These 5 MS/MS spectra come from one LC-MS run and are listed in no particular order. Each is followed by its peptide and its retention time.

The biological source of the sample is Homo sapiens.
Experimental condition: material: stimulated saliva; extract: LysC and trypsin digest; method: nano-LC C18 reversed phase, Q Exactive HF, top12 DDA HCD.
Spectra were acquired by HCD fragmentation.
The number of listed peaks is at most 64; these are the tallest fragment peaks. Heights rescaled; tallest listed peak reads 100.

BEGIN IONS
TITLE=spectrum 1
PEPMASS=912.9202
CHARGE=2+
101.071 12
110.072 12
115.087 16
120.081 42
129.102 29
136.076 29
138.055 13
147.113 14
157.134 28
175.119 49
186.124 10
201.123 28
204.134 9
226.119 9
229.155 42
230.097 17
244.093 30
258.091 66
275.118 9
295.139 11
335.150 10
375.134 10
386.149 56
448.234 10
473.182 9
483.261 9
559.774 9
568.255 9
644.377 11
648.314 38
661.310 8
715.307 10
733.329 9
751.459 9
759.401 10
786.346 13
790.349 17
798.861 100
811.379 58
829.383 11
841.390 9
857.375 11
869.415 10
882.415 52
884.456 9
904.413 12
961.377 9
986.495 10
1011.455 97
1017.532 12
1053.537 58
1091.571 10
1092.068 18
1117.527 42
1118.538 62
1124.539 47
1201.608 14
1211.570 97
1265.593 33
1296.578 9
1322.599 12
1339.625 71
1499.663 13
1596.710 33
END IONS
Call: EVPC(cam)QSLEAYAELC(cam)R 0.99
Annotated peaks:
  175.119 y1
  335.150 y2
  448.234 y3
  648.314 y5
  811.379 y6
  882.415 y7
  1011.455 y8
  1124.539 y9
  1211.570 y10
  1339.625 y11
  1499.663 y12
  1596.710 y13
  798.861 y13++
  1322.599 y11-NH3
  661.310 y11-H2O++
  790.349 y13-NH3++
  201.123 a2
  230.097 internal PC(cam)-CO
  258.091 internal PC(cam)
  386.149 internal PC(cam)Q
  473.182 internal PC(cam)QS
  715.307 internal PC(cam)QSLE
  101.071 imm Q
  136.076 imm Y
Retention time: 119.7 min

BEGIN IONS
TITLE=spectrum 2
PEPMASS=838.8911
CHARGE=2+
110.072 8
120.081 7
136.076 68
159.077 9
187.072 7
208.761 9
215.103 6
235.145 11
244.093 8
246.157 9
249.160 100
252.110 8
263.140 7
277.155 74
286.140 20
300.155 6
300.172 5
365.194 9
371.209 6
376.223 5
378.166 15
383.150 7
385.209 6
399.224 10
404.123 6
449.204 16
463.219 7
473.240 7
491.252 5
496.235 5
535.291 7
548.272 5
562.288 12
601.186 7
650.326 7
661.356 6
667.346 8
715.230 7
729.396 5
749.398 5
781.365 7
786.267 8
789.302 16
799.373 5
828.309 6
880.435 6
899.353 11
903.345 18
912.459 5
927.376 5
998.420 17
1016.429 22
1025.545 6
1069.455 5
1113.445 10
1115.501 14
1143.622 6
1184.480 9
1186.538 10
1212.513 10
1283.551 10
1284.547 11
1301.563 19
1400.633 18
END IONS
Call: IYVDAVINHMC(cam)GN(deam)AV 0.99
Annotated peaks:
  789.302 y7
  903.345 y8
  1016.429 y9
  1115.501 y10
  1186.538 y11
  1301.563 y12
  1400.633 y13
  277.155 b2
  376.223 b3
  491.252 b4
  562.288 b5
  661.356 b6
  1025.545 b9
  286.140 y3-H2O
  1283.551 y12-H2O
  1284.547 y12-NH3
  473.240 b4-H2O
  249.160 a2
  159.077 internal DA-CO
  187.072 internal DA
  215.103 internal VD
  235.145 internal YV-CO
  244.093 internal GN(deam)A
  252.110 internal NH
  263.140 internal YV
  365.194 internal INH
  378.166 internal YVD
  383.150 internal NHM
  385.209 internal VDAV
  399.224 internal DAVI
  404.123 internal C(cam)GN(deam)A
  449.204 internal YVDA
  496.235 internal INHM
  110.072 imm H
  136.076 imm Y
Retention time: 129.4 min

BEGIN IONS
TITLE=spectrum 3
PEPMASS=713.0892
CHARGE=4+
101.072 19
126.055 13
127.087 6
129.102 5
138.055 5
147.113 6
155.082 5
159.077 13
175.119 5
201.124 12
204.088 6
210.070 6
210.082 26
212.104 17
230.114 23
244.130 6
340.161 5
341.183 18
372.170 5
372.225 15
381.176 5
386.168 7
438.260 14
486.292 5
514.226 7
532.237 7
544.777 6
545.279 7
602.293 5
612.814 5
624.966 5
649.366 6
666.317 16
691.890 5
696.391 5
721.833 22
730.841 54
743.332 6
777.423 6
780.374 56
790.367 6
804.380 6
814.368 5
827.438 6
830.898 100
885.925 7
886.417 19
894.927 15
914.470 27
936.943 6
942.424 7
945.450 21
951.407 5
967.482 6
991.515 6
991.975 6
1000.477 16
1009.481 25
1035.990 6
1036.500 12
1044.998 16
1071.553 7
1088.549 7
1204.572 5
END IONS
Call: TGSGTQTQAGATQTVEQDSSHQTGRTSK 0.99
Annotated peaks:
  147.113 y1
  649.366 y6
  777.423 y7
  1088.549 y10
  544.777 y10++
  602.293 y11++
  666.317 y12++
  730.841 y13++
  780.374 y14++
  830.898 y15++
  894.927 y16++
  945.450 y17++
  1009.481 y19++
  1044.998 y20++
  159.077 b2
  532.237 b6
  129.102 y1-H2O
  721.833 y13-H2O++
  885.925 y16-H2O++
  886.417 y16-NH3++
  936.943 y17-NH3++
  1000.477 y19-H2O++
  1035.990 y20-H2O++
  386.168 b5-H2O
  514.226 b6-H2O
  743.332 b8-H2O
  814.368 b9-H2O
  942.424 b11-H2O
  201.124 internal TV
  212.104 internal TQ-H2O
  230.114 internal TQ
  101.072 imm Q
  545.279 y10++ 13C
  1036.500 y20-H2O++ 13C
Retention time: 37.0 min

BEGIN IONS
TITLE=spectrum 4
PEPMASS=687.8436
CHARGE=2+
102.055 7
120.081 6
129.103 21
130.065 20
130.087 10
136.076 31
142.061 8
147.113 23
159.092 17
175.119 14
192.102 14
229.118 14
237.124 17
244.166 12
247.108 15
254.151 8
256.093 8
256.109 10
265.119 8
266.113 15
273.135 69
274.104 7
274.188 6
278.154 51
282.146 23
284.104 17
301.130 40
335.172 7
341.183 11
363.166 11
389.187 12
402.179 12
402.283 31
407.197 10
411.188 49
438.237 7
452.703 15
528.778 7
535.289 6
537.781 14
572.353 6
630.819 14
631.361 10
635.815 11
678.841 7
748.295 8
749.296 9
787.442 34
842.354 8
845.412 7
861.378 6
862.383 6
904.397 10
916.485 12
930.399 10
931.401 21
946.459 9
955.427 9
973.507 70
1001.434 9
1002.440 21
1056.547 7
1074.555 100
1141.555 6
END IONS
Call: NWTGEGVNDVRK 0.99
Annotated peaks:
  147.113 y1
  402.283 y3
  787.442 y7
  916.485 y8
  973.507 y9
  1074.555 y10
  537.781 y10++
  630.819 y11++
  301.130 b2
  402.179 b3
  129.103 y1-H2O
  130.087 y1-NH3
  1056.547 y10-H2O
  528.778 y10-H2O++
  284.104 b2-NH3
  273.135 a2
  678.841 prec-H2O++
  102.055 imm E
  159.092 imm W
Retention time: 53.9 min

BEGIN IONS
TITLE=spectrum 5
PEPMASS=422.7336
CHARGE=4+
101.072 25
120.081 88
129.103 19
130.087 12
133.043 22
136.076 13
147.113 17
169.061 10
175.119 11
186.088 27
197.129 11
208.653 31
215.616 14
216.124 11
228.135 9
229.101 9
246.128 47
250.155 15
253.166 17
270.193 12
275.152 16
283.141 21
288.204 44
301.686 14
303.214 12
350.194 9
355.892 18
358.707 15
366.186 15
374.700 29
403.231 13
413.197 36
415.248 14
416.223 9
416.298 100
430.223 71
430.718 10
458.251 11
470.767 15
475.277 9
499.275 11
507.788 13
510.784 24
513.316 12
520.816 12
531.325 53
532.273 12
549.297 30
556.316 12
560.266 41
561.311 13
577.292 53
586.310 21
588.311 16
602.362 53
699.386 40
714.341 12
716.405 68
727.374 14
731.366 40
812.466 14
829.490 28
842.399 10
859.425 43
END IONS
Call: C(cam)LRFPGQLNADLRK 0.99
Annotated peaks:
  147.113 y1
  303.214 y2
  416.298 y3
  208.653 y3++
  531.325 y4
  602.362 y5
  301.686 y5++
  716.405 y6
  358.707 y6++
  829.490 y7
  415.248 y7++
  507.788 y9++
  556.316 y10++
  430.223 b3
  215.616 b3++
  577.292 b4
  731.366 b6
  366.186 b6++
  859.425 b7
  129.103 y1-H2O
  130.087 y1-NH3
  513.316 y4-H2O
  699.386 y6-NH3
  350.194 y6-NH3++
  812.466 y7-NH3
  470.767 y8-NH3++
  499.275 y9-NH3++
  413.197 b3-NH3
  560.266 b4-NH3
  714.341 b6-NH3
  842.399 b7-NH3
  133.043 a1
  246.128 a2
  549.297 a4
  186.088 internal GQ
  228.135 internal LN
  270.193 internal LR
  283.141 internal PGQ
  458.251 internal RFPG
  101.072 imm Q
  120.081 imm F
Retention time: 92.9 min